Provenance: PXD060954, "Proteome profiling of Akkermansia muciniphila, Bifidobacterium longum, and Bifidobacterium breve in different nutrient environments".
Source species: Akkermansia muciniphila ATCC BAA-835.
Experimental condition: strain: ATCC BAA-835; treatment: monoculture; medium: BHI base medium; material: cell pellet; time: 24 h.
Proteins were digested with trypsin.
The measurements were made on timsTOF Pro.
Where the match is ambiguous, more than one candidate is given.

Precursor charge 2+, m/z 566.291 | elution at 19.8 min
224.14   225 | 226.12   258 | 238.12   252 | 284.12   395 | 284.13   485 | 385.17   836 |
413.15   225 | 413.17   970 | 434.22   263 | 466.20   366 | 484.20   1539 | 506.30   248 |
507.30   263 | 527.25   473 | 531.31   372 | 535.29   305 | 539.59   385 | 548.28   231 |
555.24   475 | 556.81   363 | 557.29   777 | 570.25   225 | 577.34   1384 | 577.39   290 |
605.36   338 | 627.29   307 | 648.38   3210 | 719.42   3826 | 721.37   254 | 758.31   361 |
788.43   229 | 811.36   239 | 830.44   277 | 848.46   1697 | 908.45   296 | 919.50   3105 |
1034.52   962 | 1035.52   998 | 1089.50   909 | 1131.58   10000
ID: PDAEAAAFLAR
Certainty: 99%
Next best: none close
Elemental formula: C50H78N14O16
Bonds covered: 7 of 10
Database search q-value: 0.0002
From protein: Sulfatase (Amuc_1118, B2UR59)
Protein's organism: Akkermansia muciniphila
Measured neutral mass: 1130.567 Da
Termini: one end was not made by the enzyme
Stretches of unproven order: F8-R11
Peak labels: y4 = 506.30, y5 = 577.34, y6 = 648.38, y7 = 719.42, y8 = 848.46, y9 = 919.50, y10 = 1034.52, b3 = 284.13, b4 = 413.17, b5 = 484.20, b6 = 555.24, y8-H2O = 830.44, b5-H2O = 466.20, a4 = 385.17, a6 = 527.25, precursor-H2O++ = 557.29, precursor = 1131.58, y10 isotope = 1035.52